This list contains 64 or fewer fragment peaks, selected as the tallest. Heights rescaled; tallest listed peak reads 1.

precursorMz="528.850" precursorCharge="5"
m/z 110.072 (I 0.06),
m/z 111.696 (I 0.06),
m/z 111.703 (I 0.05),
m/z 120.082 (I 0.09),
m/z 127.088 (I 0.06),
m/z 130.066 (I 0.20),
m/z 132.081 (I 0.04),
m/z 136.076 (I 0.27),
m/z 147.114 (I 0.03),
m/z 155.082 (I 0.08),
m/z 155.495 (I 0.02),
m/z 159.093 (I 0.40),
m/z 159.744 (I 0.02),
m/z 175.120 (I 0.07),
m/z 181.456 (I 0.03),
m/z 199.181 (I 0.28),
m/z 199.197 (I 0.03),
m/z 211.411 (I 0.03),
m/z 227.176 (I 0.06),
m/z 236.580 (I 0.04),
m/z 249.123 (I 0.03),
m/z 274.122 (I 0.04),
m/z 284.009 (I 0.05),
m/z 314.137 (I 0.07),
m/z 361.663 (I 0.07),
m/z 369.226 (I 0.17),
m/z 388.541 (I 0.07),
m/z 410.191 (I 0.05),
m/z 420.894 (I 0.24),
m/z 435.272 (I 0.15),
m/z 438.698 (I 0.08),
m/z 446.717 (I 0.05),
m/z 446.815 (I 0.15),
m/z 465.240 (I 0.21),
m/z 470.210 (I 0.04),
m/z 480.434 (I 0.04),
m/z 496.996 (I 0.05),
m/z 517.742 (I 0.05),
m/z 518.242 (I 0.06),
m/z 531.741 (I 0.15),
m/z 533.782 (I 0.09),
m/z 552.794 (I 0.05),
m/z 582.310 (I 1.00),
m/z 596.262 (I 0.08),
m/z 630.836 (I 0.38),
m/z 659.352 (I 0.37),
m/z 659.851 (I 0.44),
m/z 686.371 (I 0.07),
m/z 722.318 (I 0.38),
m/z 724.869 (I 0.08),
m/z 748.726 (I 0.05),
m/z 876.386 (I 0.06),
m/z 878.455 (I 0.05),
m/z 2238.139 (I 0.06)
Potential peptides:
1) HGHFGWPGWEMGPPGNWSPRPPR via the M+1 peak 0.90
Calculated monoisotopic mass: 2638.2189 Da | Matched intensity: 66% | Organism: Homo sapiens | Precursor neutral mass: 2639.214 Da (M+1 peak)
Peak identities:
  175.120 y1
  369.226 y3
  533.782 y9++
  582.310 y10++
  388.541 y10+++
  630.836 y11++
  420.894 y11+++
  659.352 y12++
  724.869 y13++
  722.318 b6
  361.663 b6++
  410.191 b7++
  876.386 b8
  438.698 b8++
  531.741 b9++
  596.262 b10++
  314.137 b3-H2O
  127.088 int PG-CO
  155.082 int PG
  274.122 int WS
  110.072 imm. H
  120.082 imm. F
  159.093 imm. W
  659.851 y12++ iso1

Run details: In terms of species, the sample is from Homo sapiens. Digest: trypsin. MS2 fragmentation method: HCD.